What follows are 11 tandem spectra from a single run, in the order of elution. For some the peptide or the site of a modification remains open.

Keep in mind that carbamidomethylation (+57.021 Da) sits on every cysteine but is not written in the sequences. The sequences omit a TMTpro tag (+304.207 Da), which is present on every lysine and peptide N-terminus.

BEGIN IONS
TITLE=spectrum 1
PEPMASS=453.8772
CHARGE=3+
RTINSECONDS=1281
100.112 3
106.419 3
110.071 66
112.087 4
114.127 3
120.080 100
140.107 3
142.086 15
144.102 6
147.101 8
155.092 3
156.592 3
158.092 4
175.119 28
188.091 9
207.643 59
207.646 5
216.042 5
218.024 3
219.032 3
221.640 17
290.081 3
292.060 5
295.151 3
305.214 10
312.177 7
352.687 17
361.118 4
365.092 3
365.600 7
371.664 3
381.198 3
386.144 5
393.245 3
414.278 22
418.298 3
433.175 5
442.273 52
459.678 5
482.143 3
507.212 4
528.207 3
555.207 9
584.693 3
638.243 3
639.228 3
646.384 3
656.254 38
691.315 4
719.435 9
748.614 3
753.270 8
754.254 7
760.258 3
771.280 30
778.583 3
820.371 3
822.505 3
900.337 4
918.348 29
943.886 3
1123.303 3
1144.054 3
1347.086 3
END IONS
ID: HFDTY[Phospho]HR (0.99)
Intensity explained: 70% | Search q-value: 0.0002
Fragment matches: immonium H (110.07) | immonium R-NH3 (112.09) | immonium F (120.08) | y2 2+ (156.59) | y1-NH3 (158.09) | y1 (175.12) | immonium Y(ph) (216.04) | b1 2+ (221.64) | y2-NH3 (295.15) | tag ion (305.21) | y2 (312.18) | b3 2+ (352.69) | y5 2+ (386.14) | a1 (414.28) | b1 (442.27) | y6 2+ (459.68) | int(TY[Phospho]H) (482.14) | y3 (555.21) | y4-H2O (638.24) | y4-NH3 (639.23) | y4 (656.25) | y5-H2O (753.27) | y5-NH3 (754.25) | y5 (771.28) | y6-H2O (900.34) | y6 (918.35)

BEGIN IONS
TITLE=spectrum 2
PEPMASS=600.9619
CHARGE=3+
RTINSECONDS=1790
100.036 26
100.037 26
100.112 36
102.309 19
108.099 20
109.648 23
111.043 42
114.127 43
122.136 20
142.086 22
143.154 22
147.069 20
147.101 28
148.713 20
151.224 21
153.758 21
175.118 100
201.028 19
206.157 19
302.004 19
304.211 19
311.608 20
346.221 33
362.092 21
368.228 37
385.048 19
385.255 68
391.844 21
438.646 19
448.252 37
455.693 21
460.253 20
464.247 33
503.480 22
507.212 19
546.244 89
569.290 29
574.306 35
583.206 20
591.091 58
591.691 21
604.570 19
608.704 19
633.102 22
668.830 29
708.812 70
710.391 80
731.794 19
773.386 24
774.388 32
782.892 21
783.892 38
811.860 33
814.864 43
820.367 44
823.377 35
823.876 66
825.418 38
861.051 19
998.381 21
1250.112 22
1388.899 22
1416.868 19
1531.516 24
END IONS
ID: SQGY[Phospho]RDGPGNPLR (0.90)
Intensity explained: 24% | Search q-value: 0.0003
Fragment matches: y1 (175.12) | y3-NH3 (368.23) | y3 (385.26) | b6 2+ (546.24) | b10 2+ (708.81) | y7 (710.39) | y8 (825.42)

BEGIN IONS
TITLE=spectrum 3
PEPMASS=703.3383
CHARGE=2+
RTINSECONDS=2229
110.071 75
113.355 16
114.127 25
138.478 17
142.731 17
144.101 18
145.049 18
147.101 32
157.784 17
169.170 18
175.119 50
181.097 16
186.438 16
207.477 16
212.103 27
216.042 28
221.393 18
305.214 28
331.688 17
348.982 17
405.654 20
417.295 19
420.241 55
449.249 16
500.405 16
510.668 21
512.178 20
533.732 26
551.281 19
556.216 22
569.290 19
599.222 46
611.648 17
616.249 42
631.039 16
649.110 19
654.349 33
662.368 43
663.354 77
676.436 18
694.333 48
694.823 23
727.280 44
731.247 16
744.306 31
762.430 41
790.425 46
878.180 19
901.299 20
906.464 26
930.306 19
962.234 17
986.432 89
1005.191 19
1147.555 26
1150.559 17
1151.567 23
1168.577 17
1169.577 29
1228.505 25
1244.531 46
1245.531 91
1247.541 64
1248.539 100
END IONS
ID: DLEQPTY[Phospho]R (0.98)
Intensity explained: 33%
Fragment matches: y1 (175.12) | immonium Y(ph) (216.04) | tag ion (305.21) | b1 (420.24) | y4-NH3 (599.22) | y4 (616.25) | precursor-H3PO4 2+ (654.35) | b3 (662.37) | precursor-H2O 2+ (694.33) | precursor-NH3 2+ (694.82) | y5-NH3 (727.28) | y5 (744.31) | a4 (762.43) | b4 (790.43) | y7 (986.43)

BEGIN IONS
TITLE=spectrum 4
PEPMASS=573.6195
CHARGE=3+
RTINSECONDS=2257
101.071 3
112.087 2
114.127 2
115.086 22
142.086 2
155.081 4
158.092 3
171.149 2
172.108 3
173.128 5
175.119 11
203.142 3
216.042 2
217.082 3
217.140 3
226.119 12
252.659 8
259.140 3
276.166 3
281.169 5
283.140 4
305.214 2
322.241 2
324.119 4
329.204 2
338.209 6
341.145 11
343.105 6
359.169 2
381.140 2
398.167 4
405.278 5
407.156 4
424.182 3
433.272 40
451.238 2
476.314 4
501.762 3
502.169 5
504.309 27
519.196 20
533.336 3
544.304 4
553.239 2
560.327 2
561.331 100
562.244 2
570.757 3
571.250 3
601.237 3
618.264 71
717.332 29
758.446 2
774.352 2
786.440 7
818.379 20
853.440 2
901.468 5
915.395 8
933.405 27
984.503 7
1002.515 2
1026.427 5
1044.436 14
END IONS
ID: QAGPQDTVVY[Phospho]TR (0.99)
Intensity explained: 83% | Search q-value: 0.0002
Fragment matches: immonium Q (101.07) | immonium R-NH3 (112.09) | int(GP) (155.08) | y1-NH3 (158.09) | y1 (175.12) | immonium Y(ph) (216.04) | int(DT) (217.08) | int(PQ) (226.12) | y2-NH3 (259.14) | y2 (276.17) | int(GPQ) (283.14) | tag ion (305.21) | int(PQD) (341.15) | int(VY[Phospho]) (343.11) | y5 2+ (359.17) | int(GPQD) (398.17) | a1 (405.28) | b1 (433.27) | a2 (476.31) | y3-NH3 (502.17) | b2 (504.31) | y3 (519.20) | a3 (533.34) | b3-NH3 (544.30) | b3 (561.33) | y9-H2O 2+ (570.76) | y9-NH3 2+ (571.25) | y4-NH3 (601.24) | y4 (618.26) | y5 (717.33) | a5 (758.45) | b5 (786.44) | y6 (818.38) | b6 (901.47) | y7-H2O (915.40) | y7 (933.41) | b7-H2O (984.50) | b7 (1002.52) | y8-NH3 (1044.44)

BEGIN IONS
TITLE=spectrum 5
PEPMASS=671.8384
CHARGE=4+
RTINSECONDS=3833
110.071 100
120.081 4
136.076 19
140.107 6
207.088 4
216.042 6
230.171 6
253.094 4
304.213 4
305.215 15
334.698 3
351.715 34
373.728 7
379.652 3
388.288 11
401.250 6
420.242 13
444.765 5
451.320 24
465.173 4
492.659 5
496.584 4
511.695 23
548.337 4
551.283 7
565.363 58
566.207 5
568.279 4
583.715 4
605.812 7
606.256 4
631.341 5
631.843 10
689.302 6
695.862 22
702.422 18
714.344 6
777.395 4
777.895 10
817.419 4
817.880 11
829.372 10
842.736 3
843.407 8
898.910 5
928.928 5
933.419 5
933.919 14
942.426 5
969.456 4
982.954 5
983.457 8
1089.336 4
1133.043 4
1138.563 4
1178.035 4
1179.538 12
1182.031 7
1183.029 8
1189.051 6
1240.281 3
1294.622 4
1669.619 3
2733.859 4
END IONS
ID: DMYDKEYY[Phospho]SVHNK (0.90); alternatively DMYDKEY[Phospho]YSVHNK (0.05)
Intensity explained: 64% | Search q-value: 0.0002
Fragment matches (top candidate): immonium H (110.07) | immonium Y (136.08) | immonium Y(ph) (216.04) | tag ion (305.22) | y3 2+ (351.72) | y4 2+ (401.25) | b1 (420.24) | y5 2+ (444.77) | y1 (451.32) | y2-NH3 (548.34) | b2 (551.28) | y2 (565.36) | b5 2+ (631.34) | b6 2+ (695.86) | y3 (702.42) | b3 (714.34) | b7 2+ (777.40) | b4 (829.37) | b8 2+ (898.91) | b9-H2O 2+ (933.42) | b9-NH3 2+ (933.92) | b9 2+ (942.43) | b10-H2O 2+ (982.95) | b10-H2O 2+ M+1 (983.46) | y12 2+ (1133.04) | y7 (1294.62)

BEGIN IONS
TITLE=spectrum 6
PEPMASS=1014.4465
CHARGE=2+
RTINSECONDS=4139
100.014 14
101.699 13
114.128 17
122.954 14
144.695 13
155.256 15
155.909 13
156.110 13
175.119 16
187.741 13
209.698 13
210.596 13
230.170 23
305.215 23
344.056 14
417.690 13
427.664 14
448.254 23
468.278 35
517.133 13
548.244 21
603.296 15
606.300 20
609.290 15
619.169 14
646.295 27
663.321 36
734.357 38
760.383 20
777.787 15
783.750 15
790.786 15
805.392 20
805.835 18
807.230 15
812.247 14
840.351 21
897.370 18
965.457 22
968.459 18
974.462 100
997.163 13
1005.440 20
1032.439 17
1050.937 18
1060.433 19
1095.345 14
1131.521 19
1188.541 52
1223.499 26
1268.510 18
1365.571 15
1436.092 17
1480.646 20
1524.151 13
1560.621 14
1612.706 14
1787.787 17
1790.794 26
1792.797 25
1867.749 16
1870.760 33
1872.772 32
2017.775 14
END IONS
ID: Y[Phospho]YEGYYAAGPGYGGR (0.85); alternatively YY[Phospho]EGYYAAGPGYGGR (0.15)
Intensity explained: 36%
Fragment matches (top candidate): y1 (175.12) | tag ion (305.22) | b1 (548.24) | y6 (606.30) | y7-NH3 (646.30) | y7 (663.32) | y8 (734.36) | y9 (805.39) | b3 (840.35) | b4 (897.37) | precursor-H3PO4 2+ (965.46) | y10 (968.46) | precursor-H2O 2+ (1005.44) | a5 (1032.44) | b5 (1060.43) | y11 (1131.52) | y12 (1188.54) | b6 (1223.50) | b8 (1365.57) | y14 (1480.65)

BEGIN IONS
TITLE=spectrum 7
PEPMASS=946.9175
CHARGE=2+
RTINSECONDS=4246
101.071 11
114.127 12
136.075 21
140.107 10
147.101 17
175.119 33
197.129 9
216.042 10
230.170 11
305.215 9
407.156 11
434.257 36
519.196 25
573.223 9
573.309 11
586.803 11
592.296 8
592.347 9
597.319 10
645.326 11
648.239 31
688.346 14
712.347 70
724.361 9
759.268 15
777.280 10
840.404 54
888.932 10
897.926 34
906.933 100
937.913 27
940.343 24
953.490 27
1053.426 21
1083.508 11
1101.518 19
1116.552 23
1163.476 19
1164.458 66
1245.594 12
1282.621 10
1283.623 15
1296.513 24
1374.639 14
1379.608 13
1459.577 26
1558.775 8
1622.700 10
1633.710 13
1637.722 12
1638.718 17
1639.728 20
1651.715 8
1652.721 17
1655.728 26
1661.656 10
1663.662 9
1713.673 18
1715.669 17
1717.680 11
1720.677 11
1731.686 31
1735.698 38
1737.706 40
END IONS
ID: EYDQLYEEY[Phospho]TR (0.99)
Intensity explained: 51% | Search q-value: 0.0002
Fragment matches: immonium Q (101.07) | immonium Y (136.08) | y1 (175.12) | immonium Y(ph) (216.04) | tag ion (305.22) | int(YDQ) (407.16) | b1 (434.26) | y3 (519.20) | b2 (597.32) | y4 (648.24) | b3 (712.35) | y5-H2O (759.27) | y5 (777.28) | b4 (840.40) | precursor-H3PO4 2+ (897.93) | precursor-H2O 2+ (937.91) | y6 (940.34) | b5 (953.49) | y7 (1053.43) | b6 (1116.55) | y8-H2O (1163.48) | y8-NH3 (1164.46) | b7 (1245.59) | y9 (1296.51) | b8 (1374.64) | y10 (1459.58)

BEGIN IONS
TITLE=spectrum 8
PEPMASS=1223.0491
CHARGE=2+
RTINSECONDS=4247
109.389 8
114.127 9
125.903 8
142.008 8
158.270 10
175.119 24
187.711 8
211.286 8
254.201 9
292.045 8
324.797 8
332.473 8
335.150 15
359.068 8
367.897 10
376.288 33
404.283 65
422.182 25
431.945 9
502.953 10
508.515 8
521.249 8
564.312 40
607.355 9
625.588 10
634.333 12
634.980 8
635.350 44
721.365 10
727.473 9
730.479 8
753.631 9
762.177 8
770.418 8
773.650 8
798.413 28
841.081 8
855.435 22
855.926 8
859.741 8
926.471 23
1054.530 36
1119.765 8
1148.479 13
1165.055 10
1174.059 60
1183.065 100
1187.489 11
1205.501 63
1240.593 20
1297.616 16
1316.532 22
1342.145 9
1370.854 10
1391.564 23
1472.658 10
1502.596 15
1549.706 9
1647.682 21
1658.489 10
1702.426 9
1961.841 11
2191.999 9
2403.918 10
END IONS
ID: VCAYGAQGEGPY[Phospho]SSLVSCR (0.99)
Intensity explained: 61% | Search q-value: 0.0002
Fragment matches: y1 (175.12) | y2 (335.15) | a1 (376.29) | b1 (404.28) | y3 (422.18) | y4 (521.25) | b2 (564.31) | a3 (607.36) | y5 (634.33) | b3 (635.35) | y6 (721.37) | a4 (770.42) | b4 (798.41) | b5 (855.44) | b6 (926.47) | b7 (1054.53) | y9 (1148.48) | precursor-H3PO4 2+ (1174.06) | y10-H2O (1187.49) | y10 (1205.50) | b9 (1240.59) | b10 (1297.62) | y11-H2O (1316.53) | y12 (1391.56) | y13-NH3 (1502.60) | y15 (1647.68)

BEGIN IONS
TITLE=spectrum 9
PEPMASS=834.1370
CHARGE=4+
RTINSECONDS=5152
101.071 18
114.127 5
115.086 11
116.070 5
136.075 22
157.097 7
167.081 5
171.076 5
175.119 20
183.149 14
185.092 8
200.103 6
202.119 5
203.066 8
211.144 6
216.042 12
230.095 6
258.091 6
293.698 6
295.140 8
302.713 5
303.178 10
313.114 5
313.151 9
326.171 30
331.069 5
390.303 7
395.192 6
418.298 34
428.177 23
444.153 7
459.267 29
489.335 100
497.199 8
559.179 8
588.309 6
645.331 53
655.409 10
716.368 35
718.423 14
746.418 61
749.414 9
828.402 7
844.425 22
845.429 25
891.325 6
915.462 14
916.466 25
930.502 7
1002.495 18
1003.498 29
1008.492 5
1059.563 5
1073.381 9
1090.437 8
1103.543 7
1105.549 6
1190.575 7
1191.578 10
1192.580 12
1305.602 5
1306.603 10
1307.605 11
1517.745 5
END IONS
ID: IAPCPSQDSLY[Phospho]SDPLDSTSAQAGEGVQR (0.70); alternatively IAPCPSQDS[Phospho]LYSDPLDSTSAQAGEGVQR (0.20); alternatively IAPCPSQDSLYS[Phospho]DPLDSTSAQAGEGVQR (0.10)
Fragment matches (top candidate): immonium Q (101.07) | immonium Y (136.08) | int(GV) (157.10) | int(PS-H2O) (167.08) | y1 (175.12) | int(PL-CO) (183.15) | int(PS) (185.09) | int(AQ) (200.10) | int(DS) (203.07) | int(PL) (211.14) | immonium Y(ph) (216.04) | int(PC-CO) (230.10) | int(PC) (258.09) | int(PSQ-H2O) (295.14) | y2 (303.18) | int(PSQ) (313.15) | int(DPL) (326.17) | int(Y[Phospho]S) (331.07) | a1 (390.30) | b1 (418.30) | int(PSQD) (428.18) | int(SLY[Phospho]) (444.15) | y4 (459.27) | b2 (489.34) | int(DSLY[Phospho]) (559.18) | y5 (588.31) | y6 (645.33) | y7 (716.37) | a4 (718.42) | b4 (746.42) | y8 (844.43) | y9 (915.46) | b6 (930.50) | y10 (1002.50) | y11 (1103.54) | y12 (1190.58) | y12 M+1 (1191.58) | y12 M+2 (1192.58) | y13 (1305.60)

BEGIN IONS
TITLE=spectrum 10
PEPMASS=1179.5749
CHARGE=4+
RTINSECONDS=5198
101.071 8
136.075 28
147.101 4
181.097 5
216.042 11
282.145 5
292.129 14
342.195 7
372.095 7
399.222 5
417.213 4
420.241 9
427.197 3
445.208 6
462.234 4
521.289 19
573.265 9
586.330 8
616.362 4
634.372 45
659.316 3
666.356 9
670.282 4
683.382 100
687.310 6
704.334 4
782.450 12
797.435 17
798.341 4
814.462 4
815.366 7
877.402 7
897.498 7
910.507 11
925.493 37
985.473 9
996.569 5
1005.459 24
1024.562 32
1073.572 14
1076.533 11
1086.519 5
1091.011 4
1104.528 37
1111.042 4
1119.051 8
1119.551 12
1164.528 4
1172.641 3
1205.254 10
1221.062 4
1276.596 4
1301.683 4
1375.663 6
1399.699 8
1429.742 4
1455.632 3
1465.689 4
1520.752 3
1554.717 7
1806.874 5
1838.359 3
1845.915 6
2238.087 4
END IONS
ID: DTIYQVPPSY[Phospho]QNQGIYQVPTGHGTQEQEVYQVPPSVQR (0.40); alternatively DTIYQVPPSYQNQGIY[Phospho]QVPTGHGTQEQEVYQVPPSVQR (0.40); alternatively something unlisted (0.20)
Fragment matches (top candidate): immonium Q (101.07) | immonium Y (136.08) | immonium Y(ph) (216.04) | int(PPS) (282.15) | int(YQ) (292.13) | y6 2+ (342.20) | int(Y[Phospho]Q) (372.10) | b1 (420.24) | int(QGIY) (462.23) | b2 (521.29) | y5 (586.33) | b3-H2O (616.36) | b3 (634.37) | y6-NH3 (666.36) | y6 (683.38) | y7 (782.45) | b4 (797.44) | a5 (897.50) | y8 (910.51) | b5 (925.49) | a6 (996.57) | b6 (1024.56) | y9 (1073.57) | y20 2+ (1119.05) | y20 2+ M+1 (1119.55) | y10 (1172.64) | y11 (1301.68) | y12 (1429.74)

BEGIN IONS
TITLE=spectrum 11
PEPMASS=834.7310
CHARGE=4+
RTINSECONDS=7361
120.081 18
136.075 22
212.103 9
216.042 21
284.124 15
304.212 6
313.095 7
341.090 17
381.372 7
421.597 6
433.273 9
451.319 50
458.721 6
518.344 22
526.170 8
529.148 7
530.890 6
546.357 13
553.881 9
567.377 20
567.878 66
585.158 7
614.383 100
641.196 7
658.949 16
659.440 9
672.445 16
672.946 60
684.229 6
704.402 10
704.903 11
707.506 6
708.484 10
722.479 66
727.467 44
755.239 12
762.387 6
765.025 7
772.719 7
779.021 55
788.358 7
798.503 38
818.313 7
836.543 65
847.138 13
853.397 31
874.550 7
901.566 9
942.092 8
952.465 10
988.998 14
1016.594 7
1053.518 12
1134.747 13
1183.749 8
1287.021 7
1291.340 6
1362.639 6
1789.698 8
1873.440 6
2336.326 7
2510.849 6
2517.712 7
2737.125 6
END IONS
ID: NAIKVPIVINPNAY[Phospho]DNLAIYK (0.90)
Intensity explained: 53% | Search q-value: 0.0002
Fragment matches: immonium Y (136.08) | int(NP) (212.10) | immonium Y(ph) (216.04) | y1 (451.32) | b4 2+ (518.34) | int(PNAY[Phospho]) (526.17) | b5 2+ (567.88) | y2 (614.38) | int(PNAY[Phospho]D) (641.20) | b7 2+ (672.95) | b8 2+ (722.48) | y3 (727.47) | int(PNAY[Phospho]DN) (755.24) | b9 2+ (779.02) | y4 (798.50) | b5 (1134.75)

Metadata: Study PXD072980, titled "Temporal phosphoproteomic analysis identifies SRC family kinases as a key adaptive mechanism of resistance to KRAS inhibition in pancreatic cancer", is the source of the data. Species: Homo sapiens. Recorded for this sample: strain: SU.86.86; material: pancreatic cancer cells. The digest was prepared with trypsin. Acquisition details: instrument Orbitrap Exploris 480, fragmentation HCD.